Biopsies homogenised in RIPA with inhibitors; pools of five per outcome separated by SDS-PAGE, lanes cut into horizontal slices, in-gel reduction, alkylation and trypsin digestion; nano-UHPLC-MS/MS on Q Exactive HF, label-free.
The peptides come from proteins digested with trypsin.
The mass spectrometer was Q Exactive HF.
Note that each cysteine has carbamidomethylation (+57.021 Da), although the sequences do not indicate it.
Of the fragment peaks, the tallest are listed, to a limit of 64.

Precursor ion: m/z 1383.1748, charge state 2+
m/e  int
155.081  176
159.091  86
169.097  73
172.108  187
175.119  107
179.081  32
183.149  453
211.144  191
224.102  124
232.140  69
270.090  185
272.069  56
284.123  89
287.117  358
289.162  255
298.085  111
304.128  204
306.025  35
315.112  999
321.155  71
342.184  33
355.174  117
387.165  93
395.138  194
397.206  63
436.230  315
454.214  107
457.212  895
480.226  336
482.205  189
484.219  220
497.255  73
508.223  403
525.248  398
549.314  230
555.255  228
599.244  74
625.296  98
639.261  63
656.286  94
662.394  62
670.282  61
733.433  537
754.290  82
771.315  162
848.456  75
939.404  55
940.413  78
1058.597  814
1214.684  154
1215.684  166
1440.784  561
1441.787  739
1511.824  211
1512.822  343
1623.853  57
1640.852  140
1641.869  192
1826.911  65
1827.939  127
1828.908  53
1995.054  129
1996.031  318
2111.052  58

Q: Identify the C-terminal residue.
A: Arginine, i.e. R.

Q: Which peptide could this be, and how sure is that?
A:
- (+26)-QCPIMDPAWEAPEGVPIDAIIFGGR (0.90)

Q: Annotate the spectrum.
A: 155.081 (b1); 159.091 (imm W); 169.097 (internal PA); 175.119 (y1); 183.149 (internal PI-CO); 211.144 (internal PI); 232.140 (y2); 284.123 (internal DPA); 287.117 (a2); 289.162 (y3); 298.085 (b2-NH3); 315.112 (b2); 342.184 (internal PIM); 355.174 (internal PAW); 387.165 (internal AWE); 395.138 (b3-NH3); 397.206 (internal PIDA); 436.230 (y4); 457.212 (internal PIMD); 484.219 (internal PAWE); 497.255 (a4); 508.223 (b4-NH3); 525.248 (b4); 549.314 (y5); 555.255 (internal PAWEA); 625.296 (internal PIMDPA); 639.261 (b5-NH3); 656.286 (b5); 662.394 (y6); 733.433 (y7); 754.290 (b6-NH3); 771.315 (b6); 848.456 (y8); 939.404 (b8); 1058.597 (y10); 1214.684 (y12); 1215.684 (y12 iso1); 1440.784 (y14); 1441.787 (y14 iso1); 1511.824 (y15); 1512.822 (y15 iso1); 1623.853 (y16-NH3); 1640.852 (y16); 1641.869 (y16 iso1); 1995.054 (y19)

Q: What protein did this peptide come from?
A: Phosphoenolpyruvate carboxykinase [GTP], mitochondrial (PCK2, Q16822), residues 430 to 454.

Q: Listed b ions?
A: b1, b2, b4, b5, b6 and b8.

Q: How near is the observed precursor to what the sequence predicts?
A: That is an error of -0.1 ppm, since the calculated m/z is 1383.1749.